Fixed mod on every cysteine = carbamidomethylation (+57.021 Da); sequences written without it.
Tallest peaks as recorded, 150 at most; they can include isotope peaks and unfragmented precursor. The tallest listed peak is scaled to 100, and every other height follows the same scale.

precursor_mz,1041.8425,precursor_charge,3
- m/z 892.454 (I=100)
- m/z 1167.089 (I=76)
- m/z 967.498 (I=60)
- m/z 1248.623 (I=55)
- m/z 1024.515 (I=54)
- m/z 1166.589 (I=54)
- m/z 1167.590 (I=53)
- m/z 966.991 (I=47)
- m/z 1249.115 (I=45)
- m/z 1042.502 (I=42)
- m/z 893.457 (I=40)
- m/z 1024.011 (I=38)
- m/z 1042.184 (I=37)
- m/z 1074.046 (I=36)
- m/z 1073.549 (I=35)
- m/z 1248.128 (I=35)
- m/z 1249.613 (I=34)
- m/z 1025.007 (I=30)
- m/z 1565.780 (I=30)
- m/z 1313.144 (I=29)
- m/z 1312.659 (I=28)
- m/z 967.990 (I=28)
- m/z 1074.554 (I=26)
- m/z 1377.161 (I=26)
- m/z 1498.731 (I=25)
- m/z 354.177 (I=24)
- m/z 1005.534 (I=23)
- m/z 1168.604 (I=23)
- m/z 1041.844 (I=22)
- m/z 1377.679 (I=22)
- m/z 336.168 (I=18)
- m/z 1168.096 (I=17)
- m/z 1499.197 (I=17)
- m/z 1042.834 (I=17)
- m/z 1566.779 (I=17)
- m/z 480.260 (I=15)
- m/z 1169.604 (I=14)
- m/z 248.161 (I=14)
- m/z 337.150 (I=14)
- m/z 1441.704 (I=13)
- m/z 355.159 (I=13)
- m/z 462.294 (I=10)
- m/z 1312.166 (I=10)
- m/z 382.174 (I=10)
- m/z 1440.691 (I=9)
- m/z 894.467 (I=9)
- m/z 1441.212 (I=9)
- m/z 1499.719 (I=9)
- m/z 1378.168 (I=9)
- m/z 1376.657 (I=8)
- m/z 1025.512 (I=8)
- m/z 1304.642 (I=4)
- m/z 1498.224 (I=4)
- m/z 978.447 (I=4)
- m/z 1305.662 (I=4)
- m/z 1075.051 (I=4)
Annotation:
480.260: y4
892.454: y8
1005.534: y9
1305.662: y11
1565.780: y13
966.991: y16++
1024.011: y17++
1073.549: y18++
1166.589: y19++
1248.128: y20++
1312.166: y21++
1376.657: y22++
1440.691: y23++
1498.224: y24++
978.447: b7
354.177: b3-H2O
355.159: b3-NH3
1041.844: parent+++
893.457: y8 13C
894.467: y8 13C2
967.498: y16++ 13C
1024.515: y17++ 13C
1025.007: y17++ 13C2
1025.512: y17++ 13C3
1042.184: parent+++ 13C
1074.046: y18++ 13C
1074.554: y18++ 13C2
1075.051: y18++ 13C3
1167.089: y19++ 13C
1167.590: y19++ 13C2
1168.096: y19++ 13C3
1248.623: y20++ 13C
1249.115: y20++ 13C2
1249.613: y20++ 13C3
1312.659: y21++ 13C
1377.161: y22++ 13C
1566.779: y13 13C
Ranking:
  KDQEQYWVNPNRPYHYIPVSEFASR | confident, 99%
Molecular formula: C143H203N39O41
Error: +1.9 ppm
Bond coverage: 14 of 24
Neutral mass: 3122.506 Da

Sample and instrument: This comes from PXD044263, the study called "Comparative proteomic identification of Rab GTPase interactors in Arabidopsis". The sample under study is from Arabidopsis thaliana. Recorded for this sample: strain: Col-0; material: roots; treatment: naphthyl acetic acid; dose: 5 µM; time: 3 days after treatment (17 days growth); medium: 0.3x Murashige and Skoog, 1% sucrose, liquid; extract: anti-GFP co-immunoprecipitation of crosslinked microsomes. Proteolysis: trypsin. Instrument: Q Exactive.